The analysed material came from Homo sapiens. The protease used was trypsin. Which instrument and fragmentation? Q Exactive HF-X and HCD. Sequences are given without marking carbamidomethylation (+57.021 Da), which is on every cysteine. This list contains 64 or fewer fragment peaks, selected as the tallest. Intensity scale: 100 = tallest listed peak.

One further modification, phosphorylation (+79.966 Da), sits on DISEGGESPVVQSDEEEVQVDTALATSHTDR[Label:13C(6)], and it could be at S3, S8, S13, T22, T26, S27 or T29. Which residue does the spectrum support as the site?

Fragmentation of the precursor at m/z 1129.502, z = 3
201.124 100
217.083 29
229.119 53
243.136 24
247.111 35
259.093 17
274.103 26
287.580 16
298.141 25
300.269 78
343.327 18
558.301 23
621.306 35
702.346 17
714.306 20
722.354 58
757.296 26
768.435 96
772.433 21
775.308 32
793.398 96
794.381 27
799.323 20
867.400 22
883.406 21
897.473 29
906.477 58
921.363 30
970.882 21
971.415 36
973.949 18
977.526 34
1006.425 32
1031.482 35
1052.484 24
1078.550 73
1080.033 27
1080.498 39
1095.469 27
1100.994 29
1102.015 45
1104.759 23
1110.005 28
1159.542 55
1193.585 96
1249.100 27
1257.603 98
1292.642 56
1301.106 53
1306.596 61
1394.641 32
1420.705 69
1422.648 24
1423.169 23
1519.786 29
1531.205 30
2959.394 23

Localized to S13: DISEGGESPVVQS[Phospho]DEEEVQVDTALATSHTDR[Label:13C(6)]. With the modification on S13 there is a fit to b8 at 775.308, b10 at 971.415 and y23++ at 1306.596; with it on S8 there is not. S13 fits y10 at 1078.550, y11 at 1193.585 and y13 at 1420.705; the alternative, T22, fails to. Putting the modification on S13 matches b8 at 775.308, b10 at 971.415 and y23++ at 1306.596; putting it on S3 does not.

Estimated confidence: 99%
Interpreted peaks: 201.124 -> a2 | 217.083 -> int(SE) | 229.119 -> b2 | 259.093 -> int(EE) | 274.103 -> int(SEG) | 298.141 -> b3-H2O | 621.306 -> y5 | 702.346 -> y13-NH3++ | 722.354 -> y6 | 757.296 -> b8-H2O | 775.308 -> b8 | 793.398 -> y7 | 906.477 -> y8 | 971.415 -> b10 | 977.526 -> y9 | 1052.484 -> b11-H2O | 1078.550 -> y10 | 1110.005 -> y20-H3PO4++ | 1159.542 -> y21-H3PO4++ | 1193.585 -> y11 | 1257.603 -> y23-H3PO4++ | 1292.642 -> y12 | 1301.106 -> y24-H3PO4++ | 1306.596 -> y23++ | 1420.705 -> y13 | 1422.648 -> y27-H3PO4++ | 1519.786 -> y14